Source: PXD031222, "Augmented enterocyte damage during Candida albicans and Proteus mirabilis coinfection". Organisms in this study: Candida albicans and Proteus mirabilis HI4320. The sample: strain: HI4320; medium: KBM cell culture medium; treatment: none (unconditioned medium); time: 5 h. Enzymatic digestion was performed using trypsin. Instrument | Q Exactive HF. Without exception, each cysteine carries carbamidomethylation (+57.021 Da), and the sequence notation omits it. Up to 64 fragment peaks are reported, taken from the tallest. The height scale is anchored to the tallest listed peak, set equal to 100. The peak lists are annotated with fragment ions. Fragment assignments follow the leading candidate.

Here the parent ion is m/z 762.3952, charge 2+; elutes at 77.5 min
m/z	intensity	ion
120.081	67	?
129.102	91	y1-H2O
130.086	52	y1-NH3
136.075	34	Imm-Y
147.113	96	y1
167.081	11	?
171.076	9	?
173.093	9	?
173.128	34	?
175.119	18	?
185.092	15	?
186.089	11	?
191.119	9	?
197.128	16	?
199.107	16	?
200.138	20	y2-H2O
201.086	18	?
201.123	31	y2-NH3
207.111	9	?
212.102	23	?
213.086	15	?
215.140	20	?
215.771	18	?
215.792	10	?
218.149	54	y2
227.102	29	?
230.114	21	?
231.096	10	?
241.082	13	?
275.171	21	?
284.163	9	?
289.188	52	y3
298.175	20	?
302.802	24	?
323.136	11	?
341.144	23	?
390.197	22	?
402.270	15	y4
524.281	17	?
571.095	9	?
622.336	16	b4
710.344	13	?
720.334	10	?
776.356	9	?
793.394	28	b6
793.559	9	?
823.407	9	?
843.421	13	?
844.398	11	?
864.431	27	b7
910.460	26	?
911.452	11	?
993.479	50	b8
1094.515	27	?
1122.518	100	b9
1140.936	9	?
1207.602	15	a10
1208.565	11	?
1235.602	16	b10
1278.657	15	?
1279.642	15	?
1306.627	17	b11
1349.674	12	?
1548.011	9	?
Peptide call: (+26.02)-RYYLGNAEEIAAK
Est. probability: 0.60
Observed mass: 1522.776 Da